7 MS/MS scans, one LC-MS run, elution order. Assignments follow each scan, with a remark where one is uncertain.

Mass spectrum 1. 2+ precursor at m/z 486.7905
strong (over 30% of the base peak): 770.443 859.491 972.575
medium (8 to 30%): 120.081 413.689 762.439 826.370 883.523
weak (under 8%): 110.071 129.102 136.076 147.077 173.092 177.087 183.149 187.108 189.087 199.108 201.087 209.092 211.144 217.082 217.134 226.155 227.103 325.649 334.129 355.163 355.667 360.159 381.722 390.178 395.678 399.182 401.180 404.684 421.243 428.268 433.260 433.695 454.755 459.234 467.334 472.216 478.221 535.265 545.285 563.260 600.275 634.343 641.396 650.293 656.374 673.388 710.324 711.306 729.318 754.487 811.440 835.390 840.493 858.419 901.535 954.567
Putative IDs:
1. LPKKISSEA - 95%
Assigned peaks: a2 = 183.149, y2-18 = 201.087, b2 = 211.144, y7^2 = 381.722, y8-18^2 = 421.243, b8-18^2 = 433.260, b4 = 467.334, y6 = 634.343, internal-PKKISS = 641.396, b7 = 754.487, y7 = 762.439, y8 = 859.491, b8 = 883.523, precursor = 972.575

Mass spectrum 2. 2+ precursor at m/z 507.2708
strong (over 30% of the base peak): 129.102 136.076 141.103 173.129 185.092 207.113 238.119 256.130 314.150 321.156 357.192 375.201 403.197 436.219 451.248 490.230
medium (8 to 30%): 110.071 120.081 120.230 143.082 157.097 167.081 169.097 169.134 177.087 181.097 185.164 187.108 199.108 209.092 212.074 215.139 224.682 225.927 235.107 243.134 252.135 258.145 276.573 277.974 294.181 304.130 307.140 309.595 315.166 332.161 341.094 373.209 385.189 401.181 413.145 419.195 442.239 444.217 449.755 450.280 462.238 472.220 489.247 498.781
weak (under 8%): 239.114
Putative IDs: no peptide assigned

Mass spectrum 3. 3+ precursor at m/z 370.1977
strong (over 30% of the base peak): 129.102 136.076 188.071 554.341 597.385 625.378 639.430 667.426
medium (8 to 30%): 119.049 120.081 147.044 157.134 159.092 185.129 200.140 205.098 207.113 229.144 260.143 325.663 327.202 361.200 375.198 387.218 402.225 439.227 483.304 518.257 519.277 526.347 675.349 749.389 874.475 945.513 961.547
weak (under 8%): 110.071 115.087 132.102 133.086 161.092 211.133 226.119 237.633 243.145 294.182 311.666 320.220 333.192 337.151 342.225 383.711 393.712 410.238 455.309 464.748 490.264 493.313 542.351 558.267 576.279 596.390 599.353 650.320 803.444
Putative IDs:
1. YAAKVENKW - 99%
Assigned peaks: Imm-Y = 136.076, Imm-W = 159.092, y1 = 205.098, a2 = 207.113, y2 = 333.192, y6-17^2 = 393.712, y6^2 = 402.225, y8-17^2 = 464.748, y4-18 = 558.267, y4 = 576.279, y5 = 675.349, y6 = 803.444, y7 = 874.475, y8 = 945.513

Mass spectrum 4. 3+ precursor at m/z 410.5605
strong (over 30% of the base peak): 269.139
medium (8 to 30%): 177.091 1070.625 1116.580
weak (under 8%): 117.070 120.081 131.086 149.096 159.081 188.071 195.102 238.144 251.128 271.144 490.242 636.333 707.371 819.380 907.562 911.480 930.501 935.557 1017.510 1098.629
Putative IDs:
1. LVREELERW - 75%
Assigned peaks: y3 = 490.242, y7 = 1017.510, y8 = 1116.580

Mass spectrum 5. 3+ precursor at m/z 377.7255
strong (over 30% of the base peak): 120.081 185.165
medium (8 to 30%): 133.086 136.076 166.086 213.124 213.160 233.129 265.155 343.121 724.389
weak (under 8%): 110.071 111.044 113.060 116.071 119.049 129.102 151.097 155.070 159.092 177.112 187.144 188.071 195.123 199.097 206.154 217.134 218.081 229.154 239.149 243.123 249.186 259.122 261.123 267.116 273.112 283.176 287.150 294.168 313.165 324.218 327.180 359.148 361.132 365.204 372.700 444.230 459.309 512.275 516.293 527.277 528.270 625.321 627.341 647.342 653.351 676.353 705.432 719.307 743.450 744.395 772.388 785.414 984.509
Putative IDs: no reliable match

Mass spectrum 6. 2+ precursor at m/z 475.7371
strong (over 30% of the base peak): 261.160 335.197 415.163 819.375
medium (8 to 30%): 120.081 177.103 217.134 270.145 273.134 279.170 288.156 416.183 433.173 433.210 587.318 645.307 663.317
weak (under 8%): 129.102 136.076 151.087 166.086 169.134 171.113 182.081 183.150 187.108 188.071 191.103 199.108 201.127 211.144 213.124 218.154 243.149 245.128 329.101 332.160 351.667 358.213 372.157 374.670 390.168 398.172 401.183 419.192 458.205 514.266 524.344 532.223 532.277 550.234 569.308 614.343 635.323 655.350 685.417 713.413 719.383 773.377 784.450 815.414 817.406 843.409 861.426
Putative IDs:
1. LPFSSMPTA - 95%
Assigned peaks: Imm-F = 120.081, a2 = 183.150, y2 = 191.103, b2 = 211.144, y3-18 = 270.145, y3 = 288.156, internal-PFS = 332.160, b3 = 358.213, y4-18 = 401.183, y4 = 419.192, b5-18 = 514.266, b5 = 532.277, internal-PFSSM = 550.234, a6 = 635.323, b6-18 = 645.307, b6 = 663.317, y8-18 = 819.375, b8-18 = 843.409, b8 = 861.426

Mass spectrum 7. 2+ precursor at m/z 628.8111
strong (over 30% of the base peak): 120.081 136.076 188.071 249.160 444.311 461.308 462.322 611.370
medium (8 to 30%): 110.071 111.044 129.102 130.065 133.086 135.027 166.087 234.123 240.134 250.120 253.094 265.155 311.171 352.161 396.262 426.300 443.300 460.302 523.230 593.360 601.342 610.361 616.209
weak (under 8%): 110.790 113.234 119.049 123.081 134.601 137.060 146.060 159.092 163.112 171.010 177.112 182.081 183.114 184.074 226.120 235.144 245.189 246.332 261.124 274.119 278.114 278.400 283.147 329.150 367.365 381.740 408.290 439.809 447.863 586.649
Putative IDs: not identified

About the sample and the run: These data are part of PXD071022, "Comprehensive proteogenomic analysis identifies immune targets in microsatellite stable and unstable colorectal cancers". Sample from Homo sapiens. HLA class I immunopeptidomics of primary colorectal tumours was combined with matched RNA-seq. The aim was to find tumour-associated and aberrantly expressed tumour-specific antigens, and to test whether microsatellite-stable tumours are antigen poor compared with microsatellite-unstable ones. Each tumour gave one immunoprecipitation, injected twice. Recorded for this sample: material: primary tumor tissue (colon); clinical group: colorectal adenocarcinoma; extract: HLA class I peptides (W6/32 immunoprecipitation). The samples were not digested with a protease. Acquired on Orbitrap Ascend.